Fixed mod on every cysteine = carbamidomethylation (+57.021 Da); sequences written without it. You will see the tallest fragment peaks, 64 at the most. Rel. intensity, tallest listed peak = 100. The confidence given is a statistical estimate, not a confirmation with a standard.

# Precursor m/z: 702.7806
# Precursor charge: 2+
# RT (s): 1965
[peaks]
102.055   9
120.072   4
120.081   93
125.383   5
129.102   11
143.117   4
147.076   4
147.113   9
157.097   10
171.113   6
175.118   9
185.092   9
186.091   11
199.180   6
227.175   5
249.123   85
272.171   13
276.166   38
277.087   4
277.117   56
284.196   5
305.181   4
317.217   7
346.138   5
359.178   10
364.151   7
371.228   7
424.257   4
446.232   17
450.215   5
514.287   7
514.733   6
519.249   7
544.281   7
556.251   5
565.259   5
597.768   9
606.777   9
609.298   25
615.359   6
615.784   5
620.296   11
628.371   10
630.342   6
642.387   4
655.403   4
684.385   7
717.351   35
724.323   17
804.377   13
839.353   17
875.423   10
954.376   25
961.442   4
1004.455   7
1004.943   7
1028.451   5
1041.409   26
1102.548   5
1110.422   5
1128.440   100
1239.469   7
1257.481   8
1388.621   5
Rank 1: FESSDDDYSSPR, 0.99
Modified residues: none | Elemental formula: C58H81N15O26 | Theoretical neutral mass: 1403.5477 Da | Precursor error: -0.8 ppm | Explained intensity: 61% | Measured neutral mass: 1403.547 Da | Order not shown by the fragments: none
Peaks accounted for: y1 (175.118); y2 (272.171); y4 (446.232); y5 (609.298); y6 (724.323); y7 (839.353); y8 (954.376); y9 (1041.409); y10 (1128.440); y11 (1257.481); b2 (277.117); b3 (364.151); y10-H2O (1110.422); y11-H2O (1239.469); b3-H2O (346.138); a2 (249.123); int SP-CO (157.097); int SP (185.092); immonium E (102.055); immonium F (120.081)

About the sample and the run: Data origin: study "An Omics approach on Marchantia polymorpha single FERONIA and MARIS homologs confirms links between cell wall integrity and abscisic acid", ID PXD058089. Origin (species): Marchantia polymorpha. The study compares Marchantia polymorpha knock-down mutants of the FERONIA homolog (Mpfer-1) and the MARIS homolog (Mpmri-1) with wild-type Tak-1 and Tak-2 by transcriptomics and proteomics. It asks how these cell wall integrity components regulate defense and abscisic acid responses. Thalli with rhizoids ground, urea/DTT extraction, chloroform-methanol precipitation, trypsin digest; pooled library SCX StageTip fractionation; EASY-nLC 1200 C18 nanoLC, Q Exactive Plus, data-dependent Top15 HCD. Conditions of this sample: run type: fraction series; material: thallus with rhizoids; pooled conditions: Tak-1, Tak-2, Mpfer-1, Mpmri-1; extract: strong cation exchange fractionation; fraction: SCX fraction 5. Peptides were produced with trypsin as the protease. Recorded with HCD fragmentation (instrument: Q Exactive Plus).